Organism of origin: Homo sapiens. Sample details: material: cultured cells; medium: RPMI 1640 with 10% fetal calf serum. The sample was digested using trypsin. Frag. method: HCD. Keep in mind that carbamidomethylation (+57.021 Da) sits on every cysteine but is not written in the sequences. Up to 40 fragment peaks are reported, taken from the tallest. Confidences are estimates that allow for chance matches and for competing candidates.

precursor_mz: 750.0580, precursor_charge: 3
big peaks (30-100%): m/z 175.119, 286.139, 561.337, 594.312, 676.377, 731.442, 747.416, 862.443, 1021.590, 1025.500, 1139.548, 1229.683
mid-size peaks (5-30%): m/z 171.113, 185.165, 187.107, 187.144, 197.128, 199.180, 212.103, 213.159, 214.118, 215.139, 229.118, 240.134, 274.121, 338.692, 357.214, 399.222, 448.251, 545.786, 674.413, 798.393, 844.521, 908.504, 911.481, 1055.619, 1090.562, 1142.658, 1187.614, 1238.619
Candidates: {"GIDVQGVELVVNYDAPQYLR": 0.99}
Elemental formula: C101H158N26O32; Precursor mass error: -0.6 ppm; Source protein: ATP-dependent RNA helicase DDX51 (DDX51, Q8N8A6); Organism: Homo sapiens; Neutral mass: 2247.152 Da; Order not fixed by the main ion series: G1-I2, V4-E8, P16-L19
Fragment ions:
676.377: y5
747.416: y6
862.443: y7
286.139: b3
1139.548: y9
175.119: y1
1025.500: y8
1238.619: y10
213.159: LV internal
338.692: y5++
171.113: b2
911.481: b9
798.393: b8
185.165: LV-CO internal
214.118: VN internal
399.222: GVEL internal
229.118: ID internal